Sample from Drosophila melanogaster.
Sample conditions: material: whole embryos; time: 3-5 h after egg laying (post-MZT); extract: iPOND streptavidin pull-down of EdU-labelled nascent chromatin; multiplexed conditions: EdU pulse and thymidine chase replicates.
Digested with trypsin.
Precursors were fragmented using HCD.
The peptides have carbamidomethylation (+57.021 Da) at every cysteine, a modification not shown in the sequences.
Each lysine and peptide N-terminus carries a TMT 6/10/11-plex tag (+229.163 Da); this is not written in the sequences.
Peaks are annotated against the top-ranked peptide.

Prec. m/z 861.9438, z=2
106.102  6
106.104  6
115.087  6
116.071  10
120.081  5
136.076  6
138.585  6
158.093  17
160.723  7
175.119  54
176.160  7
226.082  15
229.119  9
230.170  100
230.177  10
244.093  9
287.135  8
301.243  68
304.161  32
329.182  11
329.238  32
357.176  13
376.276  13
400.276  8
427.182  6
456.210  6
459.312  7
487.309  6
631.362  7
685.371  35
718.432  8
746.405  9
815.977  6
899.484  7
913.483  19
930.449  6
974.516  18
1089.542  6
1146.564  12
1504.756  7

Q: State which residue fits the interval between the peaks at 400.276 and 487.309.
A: The residue matching the gap of 87.033 is serine (S), residue mass 87.032.

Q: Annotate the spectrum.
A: 175.119: y1; 304.161: y2; 746.405: y6; 974.516: y8; 1089.542: y9; 329.238: b1; 400.276: b2; 487.309: b3; 158.093: y1-NH3; 287.135: y2-NH3; 685.371: b5-CH4SO; 913.483: b7-CH4SO; 301.243: a1; 459.312: a3; 229.119: internal VE; 230.170: intact tag

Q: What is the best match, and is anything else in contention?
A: VASM(ox)DVELTVEER (99%)

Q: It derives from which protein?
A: 14-3-3 protein epsilon (14-3-3epsilon, P92177), residues 30 to 42 (not unique: other genes encoding it, 1).